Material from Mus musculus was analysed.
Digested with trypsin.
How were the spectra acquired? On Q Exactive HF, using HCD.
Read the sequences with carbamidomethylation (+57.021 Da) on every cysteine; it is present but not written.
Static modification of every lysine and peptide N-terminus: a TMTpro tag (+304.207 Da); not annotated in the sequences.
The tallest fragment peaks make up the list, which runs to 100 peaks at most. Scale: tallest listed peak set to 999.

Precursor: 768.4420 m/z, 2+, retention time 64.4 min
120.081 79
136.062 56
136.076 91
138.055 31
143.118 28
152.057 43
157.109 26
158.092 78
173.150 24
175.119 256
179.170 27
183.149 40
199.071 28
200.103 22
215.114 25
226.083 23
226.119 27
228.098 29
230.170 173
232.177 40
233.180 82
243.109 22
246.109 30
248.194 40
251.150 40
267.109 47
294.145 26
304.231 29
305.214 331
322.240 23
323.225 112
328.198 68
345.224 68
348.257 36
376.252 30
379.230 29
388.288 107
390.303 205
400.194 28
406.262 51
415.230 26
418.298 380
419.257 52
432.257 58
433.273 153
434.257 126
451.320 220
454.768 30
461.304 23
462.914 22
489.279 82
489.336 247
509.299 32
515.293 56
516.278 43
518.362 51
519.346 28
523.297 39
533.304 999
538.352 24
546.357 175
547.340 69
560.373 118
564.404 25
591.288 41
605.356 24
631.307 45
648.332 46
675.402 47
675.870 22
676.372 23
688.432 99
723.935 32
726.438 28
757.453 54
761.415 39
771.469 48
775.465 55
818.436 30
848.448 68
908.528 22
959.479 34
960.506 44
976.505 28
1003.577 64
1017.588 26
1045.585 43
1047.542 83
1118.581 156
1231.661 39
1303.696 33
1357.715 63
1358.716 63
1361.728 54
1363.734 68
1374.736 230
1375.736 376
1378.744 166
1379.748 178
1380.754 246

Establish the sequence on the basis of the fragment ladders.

The precursor appears at m/z 768.4420 with charge 2+; its neutral mass is 1534.869 Da.

y ions: C-terminus first, starting mass water plus a proton (19.018):
y1 175.119: +156.101 = R
y3 345.224: +170.105 = a gap that could be A + V, or G + L/I
y4 432.257: +87.033 = S
y5 533.304: +101.047 = T
y6 648.332: +115.028 = D
y7 761.415: +113.083 = L/I
y8 848.448: +87.033 = S
y9 976.505: +128.057 = Q
y10 1047.542: +71.037 = A
y11 1118.581: +71.039 = A
From the last y ion up to MH+: 417.30 = L/I with the terminal +304.21

From the N-terminus, the b series, with one proton (1.007) as its origin:
b1 418.298: +417.291 = L/I with the terminal +304.21
b2 489.336: +71.038 = A
b3 560.373: +71.037 = A
b4 688.432: +128.059 = Q
b5 775.465: +87.033 = S
b7 1003.577: +228.112 = a gap that could be D + L/I, or E + V, or M + P

So far the sequence reads LAAQSLDTS[170.105]R, with masses in place of the unread parts. L is written for L/I.

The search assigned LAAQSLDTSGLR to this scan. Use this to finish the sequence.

Gap 170.105 -> GL (170.106)
Whole peptide: calculated 1534.864 Da, measured 1534.869.

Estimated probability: 99%
Peak labels:
m/z 157.109: y1-H2O
m/z 158.092: y1-NH3
m/z 175.119: y1
m/z 200.103: AQ internal
m/z 228.098: TSG-H2O internal
m/z 246.109: TSG internal
m/z 305.214: tag ion
m/z 328.198: y3-NH3
m/z 345.224: y3
m/z 390.303: a1
m/z 415.230: y4-NH3
m/z 418.298: b1
m/z 432.257: y4
m/z 489.336: b2
m/z 515.293: y5-H2O
m/z 516.278: y5-NH3
m/z 533.304: y5
m/z 560.373: b3
m/z 631.307: y6-NH3
m/z 648.332: y6
m/z 688.432: b4
m/z 757.453: b5-H2O
m/z 761.415: y7
m/z 775.465: b5
m/z 848.448: y8
m/z 959.479: y9-NH3
m/z 976.505: y9
m/z 1003.577: b7
m/z 1047.542: y10
m/z 1118.581: y11